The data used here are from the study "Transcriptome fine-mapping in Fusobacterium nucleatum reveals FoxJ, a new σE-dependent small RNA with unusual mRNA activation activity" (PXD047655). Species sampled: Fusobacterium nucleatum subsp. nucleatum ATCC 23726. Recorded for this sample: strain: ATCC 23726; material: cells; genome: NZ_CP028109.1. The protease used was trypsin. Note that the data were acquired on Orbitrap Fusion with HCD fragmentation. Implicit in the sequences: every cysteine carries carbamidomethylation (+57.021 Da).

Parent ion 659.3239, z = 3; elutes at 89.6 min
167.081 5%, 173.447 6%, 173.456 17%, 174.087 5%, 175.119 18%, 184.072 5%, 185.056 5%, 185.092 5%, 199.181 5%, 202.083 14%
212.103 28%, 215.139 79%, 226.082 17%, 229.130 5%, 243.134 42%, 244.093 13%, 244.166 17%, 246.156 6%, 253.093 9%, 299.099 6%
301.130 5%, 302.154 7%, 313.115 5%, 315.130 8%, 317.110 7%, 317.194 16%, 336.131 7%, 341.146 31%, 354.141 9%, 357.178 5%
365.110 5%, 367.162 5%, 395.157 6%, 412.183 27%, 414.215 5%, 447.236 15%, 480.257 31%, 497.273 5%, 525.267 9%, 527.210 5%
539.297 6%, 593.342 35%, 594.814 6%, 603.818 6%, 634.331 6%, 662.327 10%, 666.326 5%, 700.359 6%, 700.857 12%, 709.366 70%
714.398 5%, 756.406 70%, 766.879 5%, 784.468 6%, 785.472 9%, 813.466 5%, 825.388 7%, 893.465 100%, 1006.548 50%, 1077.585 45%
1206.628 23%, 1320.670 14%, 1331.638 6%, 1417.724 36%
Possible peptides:
#1 IENSDPNEALHYLYAAR - confident
Modifications: none
Mass error: +3.2 ppm
Matched intensity: 84%
Backbone bonds with an ion: 15 of 16
Species: Fusobacterium nucleatum
Residues the ladder does not order: I1-E2
Identified fragments:
int. NS-CO: 174.087
y1: 175.119
int. NS-H2O: 184.072
int. NS: 202.083
int. PN: 212.103
a2: 215.139
int. EN-H2O: 226.082
y2-NH3: 229.130
b2: 243.134
int. EN: 244.093
y2: 246.156
int. NSD-H2O: 299.099
int. HY: 301.130
int. NEA: 315.130
int. NSD: 317.110
y3: 317.194
int. PNE: 341.146
b3: 357.178
int. PNEA: 412.183
int. LHY: 414.215
y7²⁺: 447.236
y4: 480.257
int. PNEAL: 525.267
y9²⁺: 539.297
y5: 593.342
y10-H2O²⁺: 594.814
y10²⁺: 603.818
int. PNEALH: 662.327
y12-H2O²⁺: 700.359
y12-NH3²⁺: 700.857
y12²⁺: 709.366
y6: 756.406
y13²⁺: 766.879
y7: 893.465
y8: 1006.548
y9: 1077.585
y10: 1206.628
y11: 1320.670
y12: 1417.724